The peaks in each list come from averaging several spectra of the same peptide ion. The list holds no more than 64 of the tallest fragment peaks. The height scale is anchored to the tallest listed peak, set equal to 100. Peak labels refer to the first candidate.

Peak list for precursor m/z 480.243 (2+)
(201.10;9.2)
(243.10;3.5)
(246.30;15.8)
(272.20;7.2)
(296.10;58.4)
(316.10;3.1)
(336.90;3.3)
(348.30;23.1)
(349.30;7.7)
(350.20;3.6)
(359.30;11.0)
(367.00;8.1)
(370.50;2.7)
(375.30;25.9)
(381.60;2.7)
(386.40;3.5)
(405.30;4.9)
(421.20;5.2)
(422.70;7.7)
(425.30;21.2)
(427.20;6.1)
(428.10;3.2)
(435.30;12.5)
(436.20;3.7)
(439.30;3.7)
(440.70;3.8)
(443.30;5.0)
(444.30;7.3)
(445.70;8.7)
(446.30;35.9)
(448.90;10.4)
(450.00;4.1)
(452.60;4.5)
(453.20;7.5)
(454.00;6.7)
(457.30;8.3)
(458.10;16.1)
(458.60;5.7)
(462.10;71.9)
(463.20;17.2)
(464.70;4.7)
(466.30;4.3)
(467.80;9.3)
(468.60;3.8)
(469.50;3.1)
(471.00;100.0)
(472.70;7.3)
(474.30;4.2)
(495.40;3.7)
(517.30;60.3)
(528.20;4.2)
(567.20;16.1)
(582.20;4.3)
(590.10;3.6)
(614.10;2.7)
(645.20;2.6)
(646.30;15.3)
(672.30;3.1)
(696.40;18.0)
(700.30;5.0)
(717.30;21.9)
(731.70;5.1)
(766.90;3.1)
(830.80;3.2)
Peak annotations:
246.30 y2 +AR
375.30 y3 +E
446.30 y4 +A
517.30 y5 +A
646.30 y6 +E
717.30 y7 +A
359.30 y7^2
243.10 b2 +EI
443.30 b4 +AE
296.10 b3-H2O
425.30 b4-H2O
567.20 b6-H2O
696.40 b7-H2O
471.00 precursor-H2O^2
Interpretation: EIAEAAEAR
Confidence: near certain
PTMs: none; Elemental formula: C39H66N12O16; Share of listed intensity explained: 52%; Cleavages seen: 6 of 8; Taxon: Schizosaccharomyces pombe; Order taken from the database: E1-I2, A8-R9

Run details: The sample under study is from Schizosaccharomyces pombe. Peptide fragmentation: CID. Fragment tolerance: 0.5 m/z.